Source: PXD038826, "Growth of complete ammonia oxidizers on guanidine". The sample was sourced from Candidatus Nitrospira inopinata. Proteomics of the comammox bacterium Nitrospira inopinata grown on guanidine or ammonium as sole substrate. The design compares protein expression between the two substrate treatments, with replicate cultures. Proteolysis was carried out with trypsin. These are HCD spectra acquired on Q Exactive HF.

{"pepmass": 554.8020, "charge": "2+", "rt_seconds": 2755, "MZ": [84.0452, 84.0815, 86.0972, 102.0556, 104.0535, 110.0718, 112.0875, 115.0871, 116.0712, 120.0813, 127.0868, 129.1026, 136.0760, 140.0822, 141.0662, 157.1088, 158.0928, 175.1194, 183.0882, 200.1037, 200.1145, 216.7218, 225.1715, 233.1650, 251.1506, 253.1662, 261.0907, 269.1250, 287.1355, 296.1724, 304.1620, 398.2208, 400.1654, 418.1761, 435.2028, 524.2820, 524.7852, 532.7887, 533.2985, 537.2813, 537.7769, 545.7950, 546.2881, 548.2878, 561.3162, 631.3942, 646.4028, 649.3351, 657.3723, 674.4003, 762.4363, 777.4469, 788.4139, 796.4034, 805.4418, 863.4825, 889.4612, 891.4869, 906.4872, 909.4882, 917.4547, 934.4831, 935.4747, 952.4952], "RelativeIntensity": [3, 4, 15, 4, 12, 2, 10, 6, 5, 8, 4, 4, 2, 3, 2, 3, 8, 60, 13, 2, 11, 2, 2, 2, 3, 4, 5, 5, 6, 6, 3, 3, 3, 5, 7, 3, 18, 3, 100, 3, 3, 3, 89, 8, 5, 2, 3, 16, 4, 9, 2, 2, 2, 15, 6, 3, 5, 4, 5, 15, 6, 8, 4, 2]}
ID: [Carbamyl]-RLFTIMER
Conf.: 0.90
Other possibilities: none found
Modifications: carbamylation on the N-terminus
Chemical formula: C48H81N15O13S
Precursor mass error: +3.2 ppm
Bond coverage: 7 of 7
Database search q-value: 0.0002
Taxon: Candidatus Nitrospira
Measured neutral mass: 1107.589 Da
Annotation:
175.1194: y1
304.1620: y2
435.2028: y3
548.2878: y4
649.3351: y5
796.4034: y6
909.4882: y7
200.1145: b1
561.3162: b4
674.4003: b5
805.4418: b6
934.4831: b7
157.1088: y1-H2O
158.0928: y1-NH3
287.1355: y2-NH3
418.1761: y3-NH3
296.1724: b2-NH3
657.3723: b5-NH3
788.4139: b6-NH3
917.4547: b7-NH3
646.4028: a5
777.4469: a6
906.4872: a7
545.7950: precursor-H2O(2+)
546.2881: precursor-NH3(2+)
261.0907: internal-ME
84.0452: immonium E-H2O
86.0972: immonium L/I
102.0556: immonium E
104.0535: immonium M
112.0875: immonium R-NH3
120.0813: immonium F